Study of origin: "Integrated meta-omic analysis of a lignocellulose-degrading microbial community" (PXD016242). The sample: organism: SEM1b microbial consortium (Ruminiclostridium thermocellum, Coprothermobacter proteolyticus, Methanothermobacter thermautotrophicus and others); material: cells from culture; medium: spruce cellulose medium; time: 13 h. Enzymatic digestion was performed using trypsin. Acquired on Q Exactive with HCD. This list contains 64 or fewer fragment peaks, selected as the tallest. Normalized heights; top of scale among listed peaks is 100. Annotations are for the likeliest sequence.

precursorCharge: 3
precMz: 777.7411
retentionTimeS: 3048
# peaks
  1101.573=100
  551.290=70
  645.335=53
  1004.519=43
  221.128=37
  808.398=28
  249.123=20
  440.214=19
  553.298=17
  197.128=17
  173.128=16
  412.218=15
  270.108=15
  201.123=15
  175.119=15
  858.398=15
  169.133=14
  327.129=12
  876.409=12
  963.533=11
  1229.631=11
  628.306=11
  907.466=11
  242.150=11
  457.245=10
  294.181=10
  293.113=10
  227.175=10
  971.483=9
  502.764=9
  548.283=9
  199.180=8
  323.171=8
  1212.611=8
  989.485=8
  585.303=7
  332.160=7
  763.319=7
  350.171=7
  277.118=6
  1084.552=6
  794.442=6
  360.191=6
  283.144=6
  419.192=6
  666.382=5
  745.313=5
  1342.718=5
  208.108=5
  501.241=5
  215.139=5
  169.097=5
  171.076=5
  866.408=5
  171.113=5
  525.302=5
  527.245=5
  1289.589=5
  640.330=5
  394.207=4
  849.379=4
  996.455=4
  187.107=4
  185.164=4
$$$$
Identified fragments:
| m/z | ion |
|---|---|
| 175.119 | y1 +R |
| 548.283 | y4 +PFE |
| 645.335 | y5 +P |
| 323.171 | y5 2+ |
| 808.398 | y6 +Y |
| 907.466 | y7 +V |
| 1004.519 | y8 +P |
| 502.764 | y8 2+ |
| 1101.573 | y9 +P |
| 551.290 | y9 2+ |
| 1229.631 | y10 +Q |
| 1342.718 | y11 +I |
| 249.123 | b2 +TF |
| 350.171 | b3 +T |
| 763.319 | b8 |
| 876.409 | b9 +I |
| 989.485 | b10 +I |
| 628.306 | y5-NH3 |
| 332.160 | b3-H2O |
| 419.192 | b4-H2O |
| 745.313 | b8-H2O |
| 858.398 | b9-H2O |
| 971.483 | b10-H2O |
| 221.128 | a2 |
| 169.133 | internal-PV-CO |
| 171.113 | internal-GI |
| 197.128 | internal-PV |
| 199.180 | internal-II-CO |
| 227.175 | internal-II |
| 242.150 | internal-IQ |
| 270.108 | internal-PGD |
| 277.118 | internal-FE |
| 294.181 | internal-PPV |
| 327.129 | internal-PGDG |
| 360.191 | internal-PVY |
| 440.214 | internal-PGDGI |
| 457.245 | internal-PPVY |
| 553.298 | internal-PGDGII |
Interpretation: TFTSPGDGIIIQPPVYPPFER, 99%
Monoisotopic mass: 2330.1947 Da
Share of listed intensity explained: 79%
Cleavages seen: 13 of 20
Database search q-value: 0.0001
Source protein: cysteine-S-conjugate beta-lyase (COPRO5265_1490, B5Y668)
Taxon: Coprothermobacter proteolyticus
Order not fixed by the main ion series: T1-F2, S4-G8, P18-E20